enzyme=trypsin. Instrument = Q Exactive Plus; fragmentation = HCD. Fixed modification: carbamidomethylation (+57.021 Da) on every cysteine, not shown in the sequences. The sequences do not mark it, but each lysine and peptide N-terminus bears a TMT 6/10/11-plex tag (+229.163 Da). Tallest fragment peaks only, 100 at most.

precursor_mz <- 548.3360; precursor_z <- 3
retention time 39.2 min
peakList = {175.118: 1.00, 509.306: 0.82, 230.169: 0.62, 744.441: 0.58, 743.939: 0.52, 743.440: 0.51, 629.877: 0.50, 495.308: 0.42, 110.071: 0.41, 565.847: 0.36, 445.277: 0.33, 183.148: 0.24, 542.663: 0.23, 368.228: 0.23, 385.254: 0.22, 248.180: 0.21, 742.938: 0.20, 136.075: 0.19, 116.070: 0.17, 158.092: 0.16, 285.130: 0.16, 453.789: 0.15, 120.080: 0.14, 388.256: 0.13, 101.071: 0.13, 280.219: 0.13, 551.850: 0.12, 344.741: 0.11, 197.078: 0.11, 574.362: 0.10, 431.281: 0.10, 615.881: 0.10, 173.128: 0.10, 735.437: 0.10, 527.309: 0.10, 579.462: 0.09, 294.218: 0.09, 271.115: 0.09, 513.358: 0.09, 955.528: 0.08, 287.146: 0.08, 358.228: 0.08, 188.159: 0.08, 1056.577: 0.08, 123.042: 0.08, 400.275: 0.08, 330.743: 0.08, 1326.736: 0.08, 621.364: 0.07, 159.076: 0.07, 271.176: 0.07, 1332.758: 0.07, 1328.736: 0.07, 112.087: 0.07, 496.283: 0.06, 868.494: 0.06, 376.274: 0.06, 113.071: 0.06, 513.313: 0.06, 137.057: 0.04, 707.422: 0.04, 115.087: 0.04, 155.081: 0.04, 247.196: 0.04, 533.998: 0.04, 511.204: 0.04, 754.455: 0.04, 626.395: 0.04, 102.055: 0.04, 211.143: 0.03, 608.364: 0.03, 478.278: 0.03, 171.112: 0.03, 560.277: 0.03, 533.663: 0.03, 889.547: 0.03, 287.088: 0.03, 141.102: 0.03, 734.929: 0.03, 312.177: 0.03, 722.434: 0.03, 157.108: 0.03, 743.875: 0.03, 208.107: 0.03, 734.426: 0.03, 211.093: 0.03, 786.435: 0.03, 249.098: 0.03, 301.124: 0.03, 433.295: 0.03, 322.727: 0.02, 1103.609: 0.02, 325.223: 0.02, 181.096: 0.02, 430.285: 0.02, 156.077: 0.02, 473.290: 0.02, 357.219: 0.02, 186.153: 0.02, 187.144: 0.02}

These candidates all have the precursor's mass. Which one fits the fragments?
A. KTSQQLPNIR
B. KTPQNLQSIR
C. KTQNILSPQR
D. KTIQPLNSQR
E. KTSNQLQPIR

Chosen: E (KTSNQLQPIR). The number of matched b and y ions is 8 for A, 6 for B, 7 for C, 6 for D and 16 for E.

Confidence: very strong
Peak annotations: imm. Q at 101.07, imm. R-NH3 at 112.09, y1-H2O at 157.11, y1-NH3 at 158.09, y1 at 175.12, whole tag at 230.17, y2-NH3 at 271.18, b1^2 at 294.22, b2^2 at 344.74, y3-NH3 at 368.23, y3 at 385.25, b3^2 at 388.26, b4^2 at 445.28, y4-NH3 at 496.28, b5^2 at 509.31, y4 at 513.31, precursor-NH3^3 at 542.66, b6^2 at 565.85, b7-NH3^2 at 621.36, y5 at 626.40, b7^2 at 629.88, y6 at 754.46, y7 at 868.49, b4 at 889.55, y8 at 955.53, y9 at 1056.58